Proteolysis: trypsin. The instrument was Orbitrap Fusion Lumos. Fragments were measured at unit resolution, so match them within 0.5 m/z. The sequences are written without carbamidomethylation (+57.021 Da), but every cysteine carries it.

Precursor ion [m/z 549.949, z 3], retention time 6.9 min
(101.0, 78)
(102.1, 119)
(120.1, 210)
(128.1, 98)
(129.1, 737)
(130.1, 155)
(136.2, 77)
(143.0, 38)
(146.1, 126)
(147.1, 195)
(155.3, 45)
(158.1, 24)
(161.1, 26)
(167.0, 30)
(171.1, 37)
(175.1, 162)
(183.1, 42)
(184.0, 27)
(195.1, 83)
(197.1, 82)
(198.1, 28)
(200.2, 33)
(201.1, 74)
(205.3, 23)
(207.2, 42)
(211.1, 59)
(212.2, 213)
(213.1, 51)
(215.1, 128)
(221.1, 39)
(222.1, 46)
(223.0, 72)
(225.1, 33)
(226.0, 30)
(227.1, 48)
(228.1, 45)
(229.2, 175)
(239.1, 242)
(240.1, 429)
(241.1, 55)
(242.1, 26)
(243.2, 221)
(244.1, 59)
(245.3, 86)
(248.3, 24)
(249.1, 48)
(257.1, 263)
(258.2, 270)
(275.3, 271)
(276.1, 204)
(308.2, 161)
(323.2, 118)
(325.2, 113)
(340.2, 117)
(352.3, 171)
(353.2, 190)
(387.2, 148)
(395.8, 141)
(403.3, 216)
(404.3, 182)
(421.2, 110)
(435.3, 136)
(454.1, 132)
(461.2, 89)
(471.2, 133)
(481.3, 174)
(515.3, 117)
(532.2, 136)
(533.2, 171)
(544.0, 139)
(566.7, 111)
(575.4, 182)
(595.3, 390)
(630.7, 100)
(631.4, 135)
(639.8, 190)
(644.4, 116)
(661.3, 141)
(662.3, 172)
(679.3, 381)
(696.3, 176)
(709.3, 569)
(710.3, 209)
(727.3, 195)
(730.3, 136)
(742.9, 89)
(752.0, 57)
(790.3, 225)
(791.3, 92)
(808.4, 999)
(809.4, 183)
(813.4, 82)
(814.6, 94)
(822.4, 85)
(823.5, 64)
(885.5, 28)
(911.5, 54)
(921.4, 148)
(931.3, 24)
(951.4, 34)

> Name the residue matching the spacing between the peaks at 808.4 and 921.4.
The difference is 113.0, which corresponds to leucine or isoleucine (L/I), residue mass 113.1.

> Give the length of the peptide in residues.
A total of 13 residues.

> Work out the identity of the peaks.
147.1 y1; 275.3 y2; 403.3 y3; 679.3 y5; 808.4 y6; 921.4 y7; 461.2 y7 2+; 575.4 y9 2+; 639.8 y10 2+; 696.3 y11 2+; 257.1 b2; 727.3 b6; 129.1 y1-H2O; 661.3 y5-H2O; 239.1 b2-H2O; 240.1 b2-NH3; 353.2 b3-NH3; 481.3 b4-H2O; 595.3 b5-H2O; 709.3 b6-H2O; 822.4 b7-H2O; 951.4 b8-H2O; 101.0 a1; 229.2 a2; 471.2 a4; 544.0 precursor-H2O 3+; 120.1 imm(F); 710.3 b6-H2O 13C; 809.4 y6 13C

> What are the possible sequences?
{"QQLENNLEEFKQK": "99%"}